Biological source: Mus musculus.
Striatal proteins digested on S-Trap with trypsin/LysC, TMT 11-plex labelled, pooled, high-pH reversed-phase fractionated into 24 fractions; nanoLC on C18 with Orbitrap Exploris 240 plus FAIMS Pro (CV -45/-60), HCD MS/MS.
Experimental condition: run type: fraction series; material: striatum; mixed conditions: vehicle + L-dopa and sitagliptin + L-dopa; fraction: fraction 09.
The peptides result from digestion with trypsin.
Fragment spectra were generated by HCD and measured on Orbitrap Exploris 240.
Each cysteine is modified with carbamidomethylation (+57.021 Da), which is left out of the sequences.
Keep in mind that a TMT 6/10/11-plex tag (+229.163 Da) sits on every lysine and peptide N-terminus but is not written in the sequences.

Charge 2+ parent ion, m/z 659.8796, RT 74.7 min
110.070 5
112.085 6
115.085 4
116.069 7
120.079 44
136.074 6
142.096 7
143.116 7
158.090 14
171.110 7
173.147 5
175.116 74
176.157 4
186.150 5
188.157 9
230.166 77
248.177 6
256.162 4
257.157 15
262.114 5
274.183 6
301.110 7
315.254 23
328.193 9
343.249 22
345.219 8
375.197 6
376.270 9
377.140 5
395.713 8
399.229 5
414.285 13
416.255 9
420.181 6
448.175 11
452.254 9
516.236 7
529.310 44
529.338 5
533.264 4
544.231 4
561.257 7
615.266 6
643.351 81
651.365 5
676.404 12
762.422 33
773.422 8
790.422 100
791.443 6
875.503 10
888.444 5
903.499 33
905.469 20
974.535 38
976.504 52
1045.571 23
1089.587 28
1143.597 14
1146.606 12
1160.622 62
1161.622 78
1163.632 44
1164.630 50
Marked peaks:
y1: 175.116
y2: 274.183
y3: 345.219
y4: 416.255
y5: 529.338
y6: 676.404
y8: 905.469
y9: 976.504
b1: 343.249
b2: 414.285
b3: 529.310
b4: 643.351
b5: 790.422
b6: 903.499
b7: 974.535
b8: 1045.571
y1-NH3: 158.090
y2-NH3: 257.157
y3-NH3: 328.193
y4-NH3: 399.229
y7-NH3: 773.422
y8-NH3: 888.444
a1: 315.254
a5: 762.422
a6: 875.503
precursor-NH3++: 651.365
int AV-CO: 143.116
int AV: 171.110
int IAA: 256.162
int NF: 262.114
int ADN: 301.110
int NFI: 375.197
int DNF: 377.140
int ADNF: 448.175
immonium R-NH3: 112.085
immonium F: 120.079
cleaved tag: 230.166
Best match: LADNFIAAVR - 99%
Mods: only the fixed ones
Mass error: -12.2 ppm
Cleavages seen: 9 of 9
Protein match: Leucine-rich repeat and fibronectin type-III domain-containing protein 3 (Lrfn3, Q8BLY3)
Protein positions: 66-75